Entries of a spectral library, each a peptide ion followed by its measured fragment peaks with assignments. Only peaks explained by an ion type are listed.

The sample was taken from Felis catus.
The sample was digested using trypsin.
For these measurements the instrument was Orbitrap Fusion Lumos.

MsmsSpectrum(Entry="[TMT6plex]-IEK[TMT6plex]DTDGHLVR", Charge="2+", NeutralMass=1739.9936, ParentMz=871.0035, msms={175.118: (31, "y1"), 230.169: (32, "intact tag"), 343.254: (9, "b1"), 581.350: (100, "y5"), 609.344: (9, "b7 2+"), 677.871: (12, "b8 2+"), 678.371: (63, "y6-H2O"), 734.411: (11, "b9 2+"), 797.425: (26, "y7"), 862.497: (33, "parent-NH3 2+"), 944.580: (24, "b4"), 1160.654: (34, "b6")})
How sure: 0.99

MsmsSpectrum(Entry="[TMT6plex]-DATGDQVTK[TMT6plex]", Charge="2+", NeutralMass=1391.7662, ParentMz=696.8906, msms={230.169: (61, "intact tag"), 345.196: (51, "b1"), 376.275: (36, "y1"), 388.238: (14, "a2"), 416.232: (19, "b2"), 477.322: (36, "y2"), 517.281: (25, "b3"), 574.300: (7, "b4"), 576.391: (17, "y3"), 687.882: (36, "parent-H2O 2+"), 689.328: (100, "b5"), 704.448: (59, "y4"), 817.387: (61, "b6"), 819.477: (8, "y5"), 876.495: (23, "y6"), 916.453: (30, "b7"), 977.543: (19, "y7"), 1017.499: (17, "b8"), 1048.579: (33, "y8")})
How sure: 0.99